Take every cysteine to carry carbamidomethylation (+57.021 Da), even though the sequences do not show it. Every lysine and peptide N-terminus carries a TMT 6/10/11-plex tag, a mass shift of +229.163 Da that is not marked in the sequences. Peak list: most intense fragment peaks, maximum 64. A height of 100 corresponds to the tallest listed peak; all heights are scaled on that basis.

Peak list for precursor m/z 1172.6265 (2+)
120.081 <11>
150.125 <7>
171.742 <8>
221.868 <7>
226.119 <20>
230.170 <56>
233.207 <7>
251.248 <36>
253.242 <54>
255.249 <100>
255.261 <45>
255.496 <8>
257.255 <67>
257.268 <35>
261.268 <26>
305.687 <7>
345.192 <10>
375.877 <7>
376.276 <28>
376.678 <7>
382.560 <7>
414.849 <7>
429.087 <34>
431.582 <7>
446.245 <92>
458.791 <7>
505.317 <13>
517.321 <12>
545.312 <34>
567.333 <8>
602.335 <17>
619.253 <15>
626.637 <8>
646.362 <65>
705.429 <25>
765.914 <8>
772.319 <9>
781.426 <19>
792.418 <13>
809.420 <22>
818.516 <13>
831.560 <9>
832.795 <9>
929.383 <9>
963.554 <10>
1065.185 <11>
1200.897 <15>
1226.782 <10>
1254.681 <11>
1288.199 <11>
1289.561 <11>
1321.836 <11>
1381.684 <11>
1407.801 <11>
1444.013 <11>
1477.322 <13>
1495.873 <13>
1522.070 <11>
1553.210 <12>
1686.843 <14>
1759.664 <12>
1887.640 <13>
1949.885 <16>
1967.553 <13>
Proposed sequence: TDVTYPAGFMDVISIEK
Match confidence: 99%
Modified residues: only the fixed ones; Theoretical neutral mass: 2343.2438 Da; Error: -2.3 ppm; Matched intensity: 34%; Backbone bonds with an ion: 8 of 16; Organism: Cyprinodon variegatus; Precursor neutral mass: 2343.238 Da
Annotated peaks: 120.081 F immonium | 226.119 internal-PAG | 230.170 whole tag | 376.276 y1 | 446.245 b2 | 505.317 y2 | 517.321 a3 | 545.312 b3 | 619.253 internal-PAGFMD | 646.362 b4 | 705.429 y4 | 781.426 a5 | 809.420 b5 | 818.516 y5

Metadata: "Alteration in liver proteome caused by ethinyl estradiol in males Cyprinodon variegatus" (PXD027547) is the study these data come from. The sample was prepared from Cyprinodon variegatus. Recorded for this sample: run type: fraction series; material: liver; sex: male; TMT mix: 5 ethinyl estradiol 100 ng/L pools and 5 solvent control (DMSO) pools; time: 7 days exposure. Proteolysis was carried out with trypsin. Measured on LTQ Orbitrap Elite.